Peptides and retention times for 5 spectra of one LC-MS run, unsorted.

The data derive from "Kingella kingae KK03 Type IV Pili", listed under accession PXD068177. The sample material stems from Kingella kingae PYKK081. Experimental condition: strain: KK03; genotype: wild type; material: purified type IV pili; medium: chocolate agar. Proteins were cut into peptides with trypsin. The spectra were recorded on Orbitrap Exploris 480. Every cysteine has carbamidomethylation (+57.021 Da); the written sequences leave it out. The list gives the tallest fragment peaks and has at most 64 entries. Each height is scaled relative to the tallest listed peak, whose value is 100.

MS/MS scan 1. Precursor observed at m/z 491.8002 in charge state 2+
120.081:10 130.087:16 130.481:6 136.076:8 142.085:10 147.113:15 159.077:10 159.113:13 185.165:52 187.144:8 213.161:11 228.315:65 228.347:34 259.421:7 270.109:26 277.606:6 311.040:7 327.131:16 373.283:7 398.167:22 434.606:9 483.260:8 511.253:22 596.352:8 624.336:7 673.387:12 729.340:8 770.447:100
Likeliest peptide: VLPNDAILK (confidence 0.98)
Assigned peaks:
| m/z | ion |
|---|---|
| 130.087 | y1-NH3 |
| 147.113 | y1 |
| 185.165 | a2 |
| 213.161 | b2 |
| 327.131 | PND internal |
| 373.283 | y3 |
| 398.167 | PNDA internal |
| 511.253 | PNDAI internal |
| 624.336 | PNDAIL internal |
| 673.387 | y6 |
| 770.447 | y7 |
Retention time: 60.1 min

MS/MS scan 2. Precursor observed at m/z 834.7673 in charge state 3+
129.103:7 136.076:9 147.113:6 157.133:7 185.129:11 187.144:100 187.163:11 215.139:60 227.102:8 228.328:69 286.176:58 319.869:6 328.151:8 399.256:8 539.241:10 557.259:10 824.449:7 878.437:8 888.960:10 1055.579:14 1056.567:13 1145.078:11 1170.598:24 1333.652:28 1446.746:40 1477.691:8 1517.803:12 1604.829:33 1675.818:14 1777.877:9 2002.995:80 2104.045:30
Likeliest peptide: TIAITPETASAIYDSINQYFRK (confidence 0.99)
Assigned peaks:
| m/z | ion |
|---|---|
| 129.103 | y1-H2O |
| 136.076 | imm Y |
| 147.113 | y1 |
| 157.133 | IA-CO internal |
| 185.129 | IA internal |
| 187.144 | a2 |
| 215.139 | b2 |
| 227.102 | PE internal |
| 286.176 | b3 |
| 328.151 | TPE internal |
| 399.256 | b4 |
| 557.259 | PETASA internal |
| 888.960 | y15++ |
| 1055.579 | y8 |
| 1056.567 | b11 |
| 1170.598 | y9 |
| 1333.652 | y10 |
| 1446.746 | y11 |
| 1517.803 | y12 |
| 1604.829 | y13 |
| 1675.818 | y14 |
| 2002.995 | y17 |
| 2104.045 | y18 |
Retention time: 93.2 min

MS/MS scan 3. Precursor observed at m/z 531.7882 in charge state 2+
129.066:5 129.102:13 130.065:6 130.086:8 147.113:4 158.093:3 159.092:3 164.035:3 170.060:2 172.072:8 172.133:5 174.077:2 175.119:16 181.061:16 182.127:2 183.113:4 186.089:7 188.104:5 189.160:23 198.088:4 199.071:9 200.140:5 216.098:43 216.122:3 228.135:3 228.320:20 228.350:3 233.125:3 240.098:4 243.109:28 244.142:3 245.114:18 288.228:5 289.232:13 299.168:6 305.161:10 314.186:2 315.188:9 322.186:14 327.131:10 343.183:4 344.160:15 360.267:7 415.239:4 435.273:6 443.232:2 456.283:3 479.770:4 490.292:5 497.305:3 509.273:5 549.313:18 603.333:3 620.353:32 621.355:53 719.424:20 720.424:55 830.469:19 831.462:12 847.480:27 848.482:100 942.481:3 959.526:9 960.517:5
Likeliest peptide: SQQVANIFR (confidence 0.99)
Assigned peaks:
| m/z | ion |
|---|---|
| 158.093 | y1-NH3 |
| 175.119 | y1 |
| 188.104 | a2 |
| 198.088 | b2-H2O |
| 199.071 | b2-NH3 |
| 216.098 | b2 |
| 305.161 | y2-NH3 |
| 322.186 | y2 |
| 327.131 | b3-NH3 |
| 344.160 | b3 |
| 435.273 | y3 |
| 443.232 | b4 |
| 549.313 | y4 |
| 603.333 | y5-NH3 |
| 620.353 | y5 |
| 719.424 | y6 |
| 847.480 | y7 |
Retention time: 54.6 min

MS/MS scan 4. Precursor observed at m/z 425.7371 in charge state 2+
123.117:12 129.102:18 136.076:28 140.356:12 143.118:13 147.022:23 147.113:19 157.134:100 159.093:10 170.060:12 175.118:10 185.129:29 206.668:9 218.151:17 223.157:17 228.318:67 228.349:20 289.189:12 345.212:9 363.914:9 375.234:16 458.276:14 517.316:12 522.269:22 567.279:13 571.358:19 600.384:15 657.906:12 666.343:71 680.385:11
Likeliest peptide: AIVDYAAK (confidence 0.95)
Assigned peaks:
| m/z | ion |
|---|---|
| 129.102 | y1-H2O |
| 136.076 | imm Y |
| 147.113 | y1 |
| 157.134 | a2 |
| 185.129 | b2 |
| 218.151 | y2 |
| 289.189 | y3 |
| 567.279 | y5 |
| 666.343 | y6 |
Retention time: 41.8 min

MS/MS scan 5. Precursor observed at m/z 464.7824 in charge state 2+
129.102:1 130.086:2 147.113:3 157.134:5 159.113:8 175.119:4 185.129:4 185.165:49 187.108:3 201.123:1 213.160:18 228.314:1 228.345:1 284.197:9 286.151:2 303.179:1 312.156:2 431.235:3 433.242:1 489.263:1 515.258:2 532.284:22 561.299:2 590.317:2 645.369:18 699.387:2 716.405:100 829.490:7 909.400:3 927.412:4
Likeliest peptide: VIAITQQR (confidence 0.99)
Assigned peaks:
| m/z | ion |
|---|---|
| 157.134 | IA-CO internal |
| 175.119 | y1 |
| 185.129 | IA internal |
| 185.165 | a2 |
| 213.160 | b2 |
| 284.197 | b3 |
| 286.151 | y2-NH3 |
| 303.179 | y2 |
| 431.235 | y3 |
| 515.258 | y4-NH3 |
| 532.284 | y4 |
| 645.369 | y5 |
| 716.405 | y6 |
| 829.490 | y7 |
Retention time: 37.6 min